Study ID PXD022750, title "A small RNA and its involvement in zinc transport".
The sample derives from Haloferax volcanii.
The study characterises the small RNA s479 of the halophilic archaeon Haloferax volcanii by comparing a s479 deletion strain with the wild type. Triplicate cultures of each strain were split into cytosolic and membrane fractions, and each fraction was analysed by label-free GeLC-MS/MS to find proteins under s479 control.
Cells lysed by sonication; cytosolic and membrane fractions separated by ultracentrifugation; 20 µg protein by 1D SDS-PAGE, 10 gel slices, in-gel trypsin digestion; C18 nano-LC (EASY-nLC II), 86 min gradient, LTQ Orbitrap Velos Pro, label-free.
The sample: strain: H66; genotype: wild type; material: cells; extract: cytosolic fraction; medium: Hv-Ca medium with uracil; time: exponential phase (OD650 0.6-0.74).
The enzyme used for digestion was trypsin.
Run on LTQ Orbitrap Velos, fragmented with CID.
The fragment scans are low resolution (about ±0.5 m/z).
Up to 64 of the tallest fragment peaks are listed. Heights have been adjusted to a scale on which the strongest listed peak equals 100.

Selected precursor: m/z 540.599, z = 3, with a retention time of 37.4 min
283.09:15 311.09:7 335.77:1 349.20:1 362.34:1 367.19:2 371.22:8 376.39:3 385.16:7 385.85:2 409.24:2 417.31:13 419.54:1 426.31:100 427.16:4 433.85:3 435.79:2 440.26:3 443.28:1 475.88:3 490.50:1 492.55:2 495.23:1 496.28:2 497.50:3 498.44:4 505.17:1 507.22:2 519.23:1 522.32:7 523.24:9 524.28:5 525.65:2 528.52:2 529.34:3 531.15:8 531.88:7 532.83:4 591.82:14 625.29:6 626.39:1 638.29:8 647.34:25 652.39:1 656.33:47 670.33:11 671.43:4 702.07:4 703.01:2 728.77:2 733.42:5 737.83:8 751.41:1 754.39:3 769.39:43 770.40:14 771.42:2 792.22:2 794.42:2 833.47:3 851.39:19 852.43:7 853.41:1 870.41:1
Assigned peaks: 625.29 y5 | 754.39 y6 | 851.39 y7 | 426.31 y7²⁺ | 475.88 y8²⁺ | 523.24 b5 | 670.33 b6 | 769.39 b7 | 385.16 b7²⁺ | 433.85 b8²⁺ | 498.44 b9²⁺ | 417.31 y7-H2O²⁺ | 626.39 y5 M+1 | 671.43 b6 M+1 | 770.40 b7 M+1 | 852.43 y7 M+1
Best hit: VNHATFVPETDAYR (prob. 99%)
Modified residues: none
Elemental formula: C72H106N20O23
Share of listed intensity explained: 52%
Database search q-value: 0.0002
Protein: Large ribosomal subunit protein uL30 (rpl30, A0A8T5CUY6)
Taxon: Haloferax volcanii
Order not shown by the fragments: V1-T5, T10-R14